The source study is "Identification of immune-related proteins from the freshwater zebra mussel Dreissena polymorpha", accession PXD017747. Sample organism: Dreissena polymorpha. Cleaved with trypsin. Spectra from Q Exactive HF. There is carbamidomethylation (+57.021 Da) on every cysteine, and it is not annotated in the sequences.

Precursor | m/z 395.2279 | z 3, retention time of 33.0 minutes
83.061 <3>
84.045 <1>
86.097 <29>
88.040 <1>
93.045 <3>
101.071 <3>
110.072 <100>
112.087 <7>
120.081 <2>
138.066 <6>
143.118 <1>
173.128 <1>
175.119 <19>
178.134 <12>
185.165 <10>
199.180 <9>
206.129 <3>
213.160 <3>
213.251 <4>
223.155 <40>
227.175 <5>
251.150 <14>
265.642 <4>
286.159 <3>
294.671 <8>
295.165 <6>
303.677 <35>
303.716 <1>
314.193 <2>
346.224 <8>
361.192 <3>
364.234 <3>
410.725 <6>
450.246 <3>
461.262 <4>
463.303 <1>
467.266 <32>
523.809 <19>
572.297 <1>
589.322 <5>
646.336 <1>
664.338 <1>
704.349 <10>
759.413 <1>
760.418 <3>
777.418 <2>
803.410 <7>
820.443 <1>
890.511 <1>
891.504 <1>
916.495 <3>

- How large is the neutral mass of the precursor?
  In daltons, 1182.662, from (m/z − 1.00728) × 3.

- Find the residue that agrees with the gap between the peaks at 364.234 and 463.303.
  The residue mass of valine (V) is 99.068, which matches the gap of 99.069.

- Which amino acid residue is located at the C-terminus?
  Arginine [R].

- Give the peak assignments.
  175.119 y1 +R; 303.677 y4++ +QFR; 361.192 y5++ +D; 820.443 y6 +V; 410.725 y6++; 467.266 y7++ +L; 523.809 y8++ +I; 251.150 b2 +HI; 364.234 b3 +L; 463.303 b4 +V; 314.193 y2-NH3; 461.262 y3-NH3; 589.322 y4-NH3; 295.165 y4-NH3++; 704.349 y5-NH3; 803.410 y6-NH3; 916.495 y7-NH3; 346.224 b3-H2O; 223.155 a2; 185.165 LV-CO internal; 199.180 IL-CO internal; 213.160 LV internal; 227.175 IL internal; 84.045 immonium Q-NH3; 86.097 immonium L/I; 88.040 immonium D; 101.071 immonium Q; 110.072 immonium H; 112.087 immonium R-NH3; 120.081 immonium F

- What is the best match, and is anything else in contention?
  HILVDQFRR
Certainty: secure, 99%

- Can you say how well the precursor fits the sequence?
  Calculated m/z: 395.2280; error: -0.3 ppm.